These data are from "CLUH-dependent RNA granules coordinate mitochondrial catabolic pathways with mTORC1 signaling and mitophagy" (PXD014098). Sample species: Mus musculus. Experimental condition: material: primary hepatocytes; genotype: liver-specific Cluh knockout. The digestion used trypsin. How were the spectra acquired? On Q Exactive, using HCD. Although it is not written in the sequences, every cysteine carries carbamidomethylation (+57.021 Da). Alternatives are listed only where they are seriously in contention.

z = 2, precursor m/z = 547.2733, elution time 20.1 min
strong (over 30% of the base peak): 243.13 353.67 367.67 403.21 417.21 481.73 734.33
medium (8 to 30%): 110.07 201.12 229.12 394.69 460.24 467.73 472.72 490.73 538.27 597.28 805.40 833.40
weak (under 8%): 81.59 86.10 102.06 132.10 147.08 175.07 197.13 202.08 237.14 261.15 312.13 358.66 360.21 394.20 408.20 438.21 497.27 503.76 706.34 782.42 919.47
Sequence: SSHREHVEL - 99%
PTMs: none
Monoisotopic mass: 1092.5312 Da
Bond coverage: 7 of 8
Protein match: Liver carboxylesterase 1 (Ces1, Q8VCC2)
Protein positions: 557-565
Species: Mus musculus
Order not shown by the fragments: R4-E5
Peak assignments:
86.10 → imm L/I
102.06 → imm E
110.07 → imm H
132.10 → y1
147.08 → a2
175.07 → b2
201.12 → internal-VE-CO
229.12 → internal-VE
237.14 → internal-HV
243.13 → y2-H2O
261.15 → y2
312.13 → b3
358.66 → b6-H2O^2
360.21 → y3
367.67 → b6^2
408.20 → b7-H2O^2
417.21 → b7^2
460.24 → y7^2
472.72 → b8-H2O^2
481.73 → b8^2
497.27 → y4
503.76 → y8^2
538.27 → prec-H2O^2
597.28 → b5
706.34 → a6
734.33 → b6
782.42 → y6
805.40 → a7
833.40 → b7
919.47 → y7